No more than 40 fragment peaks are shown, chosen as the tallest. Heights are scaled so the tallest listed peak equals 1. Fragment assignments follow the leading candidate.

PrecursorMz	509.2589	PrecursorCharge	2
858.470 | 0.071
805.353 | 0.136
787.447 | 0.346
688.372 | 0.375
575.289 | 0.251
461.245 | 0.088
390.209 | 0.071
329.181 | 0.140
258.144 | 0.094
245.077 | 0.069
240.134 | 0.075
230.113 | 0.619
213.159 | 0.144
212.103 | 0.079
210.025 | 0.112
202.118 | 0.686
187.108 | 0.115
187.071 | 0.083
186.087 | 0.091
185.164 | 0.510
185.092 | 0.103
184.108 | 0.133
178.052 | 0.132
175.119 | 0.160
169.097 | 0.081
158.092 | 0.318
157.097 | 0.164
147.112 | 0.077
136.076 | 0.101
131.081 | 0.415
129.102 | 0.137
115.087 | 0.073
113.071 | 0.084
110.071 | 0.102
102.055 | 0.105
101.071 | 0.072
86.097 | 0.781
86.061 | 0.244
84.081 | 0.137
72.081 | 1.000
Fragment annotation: y1 = 147.112; y7 = 805.353; b2 = 213.159; y1-H2O = 129.102; y2-H2O = 258.144; a2 = 185.164; immonium V = 72.081; immonium K-NH3 = 84.081; immonium L/I = 86.097; immonium E = 102.055
Best hit: VLEDEGVEK
Certainty: good, 85%
Chemical formula: C43H72N10O18
Calculated mass: 1016.5026 Da
Precursor error: +0.6 ppm
Bonds covered: 2 of 8
Source protein: Transaldolase (tal, A0QWX9)
Protein positions: 342-350
Taxon: Mycolicibacterium smegmatis

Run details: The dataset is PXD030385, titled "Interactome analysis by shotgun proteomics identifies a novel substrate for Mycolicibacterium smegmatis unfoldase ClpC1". Species of origin: Mycolicibacterium smegmatis MC2 155. Recorded for this sample: strain: MC2155; treatment: anti-FLAG co-immunoprecipitation. The enzyme used for digestion was trypsin. Tandem mass spectra were obtained on Q Exactive.